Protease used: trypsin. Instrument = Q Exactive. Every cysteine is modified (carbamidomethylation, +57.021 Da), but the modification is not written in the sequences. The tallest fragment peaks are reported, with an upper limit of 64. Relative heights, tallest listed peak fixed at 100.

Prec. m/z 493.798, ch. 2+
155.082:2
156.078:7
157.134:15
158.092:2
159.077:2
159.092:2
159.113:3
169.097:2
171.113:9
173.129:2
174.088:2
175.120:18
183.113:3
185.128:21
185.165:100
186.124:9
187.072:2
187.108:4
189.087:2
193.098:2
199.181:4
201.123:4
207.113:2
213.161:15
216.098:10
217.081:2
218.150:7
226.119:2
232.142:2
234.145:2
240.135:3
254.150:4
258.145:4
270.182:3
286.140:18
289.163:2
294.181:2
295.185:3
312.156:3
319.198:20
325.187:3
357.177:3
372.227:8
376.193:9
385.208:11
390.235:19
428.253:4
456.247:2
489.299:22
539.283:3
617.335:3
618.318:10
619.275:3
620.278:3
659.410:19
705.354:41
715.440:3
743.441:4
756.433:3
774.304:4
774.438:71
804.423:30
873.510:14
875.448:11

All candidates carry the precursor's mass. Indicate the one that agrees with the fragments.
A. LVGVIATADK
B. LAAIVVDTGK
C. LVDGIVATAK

C fits best. Ion types: b and y; matched: 4 for A, 2 for B and 9 for C.

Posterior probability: 0.99
Annotation:
171.11  internal GI
185.17  a2+
201.12  y2-NH3+
213.16  b2+
218.15  y2+
270.18  internal GIV
286.14  internal DGI
319.20  y3+
372.23  y4-H2O+
385.21  b4+
390.24  y4+
428.25  y9-H2O++
489.30  y5+
659.41  y7+
756.43  y8-H2O+
774.44  y8+
873.51  y9+
Probably mixed in: LAVSELSGGR, charge 2, m/z 494.77; its peaks: y1+ 175.12, b2+ 185.13, y2+ 232.14, y3+ 289.16, y4+ 376.19, y6+ 618.32, y7+ 705.35, y8+ 804.42